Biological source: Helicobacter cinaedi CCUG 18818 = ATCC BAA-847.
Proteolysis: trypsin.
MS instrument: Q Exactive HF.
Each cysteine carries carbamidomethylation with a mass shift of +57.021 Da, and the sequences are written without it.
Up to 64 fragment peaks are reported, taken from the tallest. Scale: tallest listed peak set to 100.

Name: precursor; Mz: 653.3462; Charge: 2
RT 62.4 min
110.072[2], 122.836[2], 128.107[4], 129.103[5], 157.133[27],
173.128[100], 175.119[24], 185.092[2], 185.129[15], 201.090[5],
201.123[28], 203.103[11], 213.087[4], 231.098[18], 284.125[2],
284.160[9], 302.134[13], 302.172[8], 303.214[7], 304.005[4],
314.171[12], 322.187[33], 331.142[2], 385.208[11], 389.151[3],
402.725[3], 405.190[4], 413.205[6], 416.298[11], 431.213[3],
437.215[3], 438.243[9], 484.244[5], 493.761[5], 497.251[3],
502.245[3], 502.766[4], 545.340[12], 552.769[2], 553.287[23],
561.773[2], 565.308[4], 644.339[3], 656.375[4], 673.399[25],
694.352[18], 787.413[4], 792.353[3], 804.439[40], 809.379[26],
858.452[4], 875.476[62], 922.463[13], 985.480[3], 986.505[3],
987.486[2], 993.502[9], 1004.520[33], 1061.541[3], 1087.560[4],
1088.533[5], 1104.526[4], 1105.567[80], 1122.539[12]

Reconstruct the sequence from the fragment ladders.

Converting the precursor at m/z 653.3462 (2+) to neutral mass gives 1304.678 Da.

y series (read from the C-terminus; start 19.018, water plus a proton):
y1 175.119: +156.101 = R
y2 303.214: +128.095 = K
y3 416.298: +113.084 = L/I
y4 545.340: +129.042 = E
y5 673.399: +128.059 = Q
y6 804.439: +131.040 = M
y7 875.476: +71.037 = A
y8 1004.520: +129.044 = E
y9 1105.567: +101.047 = T
The gap from the last y ion to the whole peptide (MH+) is 200.12, which corresponds to a gap (could be L/I + S, or T + V, in either order)

b ions read from the N-terminal end; the starting point is a proton (1.007):
b2 201.123: +200.116 = a gap (could be L/I + S, or T + V, in either order)
b3 302.172: +101.049 = T
b4 431.213: +129.041 = E

The steps fix <gap 200.116>TEAMQELKR, where a mass stands for residues that they leave open. Leu and Ile weigh the same, so both are written L.

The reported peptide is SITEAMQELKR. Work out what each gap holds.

SI weighs 200.116, for the gap of 200.116.
The peptide's calculated mass is 1304.676 Da.

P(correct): 0.99
Fragment assignments: 175.119 y1, 303.214 y2, 416.298 y3, 545.340 y4, 673.399 y5, 804.439 y6, 402.725 y6++, 875.476 y7, 438.243 y7++, 1004.520 y8, 502.766 y8++, 1105.567 y9, 553.287 y9++, 201.123 b2, 302.172 b3, 431.213 b4, 656.375 y5-NH3, 787.413 y6-NH3, 858.452 y7-NH3, 986.505 y8-H2O, 987.486 y8-NH3, 493.761 y8-H2O++, 1087.560 y9-H2O, 1088.533 y9-NH3, 284.160 b3-H2O, 413.205 b4-H2O, 484.244 b5-H2O, 173.128 a2, 644.339 parent-H2O++, 203.103 int. TE-CO, 213.087 int. TE-H2O, 231.098 int. TE, 284.125 int. TEA-H2O, 302.134 int. TEA, 331.142 int. AMQ, 389.151 int. MQE